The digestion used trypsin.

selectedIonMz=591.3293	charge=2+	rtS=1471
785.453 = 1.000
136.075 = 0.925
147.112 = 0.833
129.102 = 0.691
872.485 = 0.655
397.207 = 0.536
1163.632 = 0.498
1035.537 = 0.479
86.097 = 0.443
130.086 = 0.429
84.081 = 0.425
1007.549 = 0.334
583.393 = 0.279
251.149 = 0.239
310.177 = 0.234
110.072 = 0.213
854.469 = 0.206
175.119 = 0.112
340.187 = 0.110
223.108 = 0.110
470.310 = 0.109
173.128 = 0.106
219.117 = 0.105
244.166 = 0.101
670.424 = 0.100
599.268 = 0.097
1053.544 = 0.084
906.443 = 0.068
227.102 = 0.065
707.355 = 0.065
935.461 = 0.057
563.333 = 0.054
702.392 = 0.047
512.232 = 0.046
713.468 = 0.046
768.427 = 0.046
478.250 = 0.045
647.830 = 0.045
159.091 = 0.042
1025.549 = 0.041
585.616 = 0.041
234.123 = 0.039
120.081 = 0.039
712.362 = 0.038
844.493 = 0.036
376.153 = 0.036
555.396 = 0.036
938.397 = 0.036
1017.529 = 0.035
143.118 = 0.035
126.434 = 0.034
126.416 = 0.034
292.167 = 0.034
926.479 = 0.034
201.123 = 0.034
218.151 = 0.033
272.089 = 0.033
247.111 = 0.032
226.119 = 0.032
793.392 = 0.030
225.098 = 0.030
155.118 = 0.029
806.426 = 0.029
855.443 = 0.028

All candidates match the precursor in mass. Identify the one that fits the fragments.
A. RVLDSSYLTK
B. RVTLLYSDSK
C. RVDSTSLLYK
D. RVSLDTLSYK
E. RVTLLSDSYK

E, RVTLLSDSYK.

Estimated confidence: firm, 99%
Fragment ions:
imm(K-NH3)	84.081
imm(L/I)	86.097
y1-H2O	129.102
y1-NH3	130.086
imm(Y)	136.075
y1	147.112
internal VT-CO	173.128
internal VT	201.123
y2-H2O	292.167
y2	310.177
y3	397.207
b4	470.310
y4	512.232
a5	555.396
b5	583.393
y5	599.268
b6	670.424
y6	712.362
b7-NH3	768.427
b7	785.453
a8	844.493
b8-H2O	854.469
b8	872.485
y8	926.479
y9-H2O	1007.549
b9-H2O	1017.529
y9	1025.549
b9	1035.537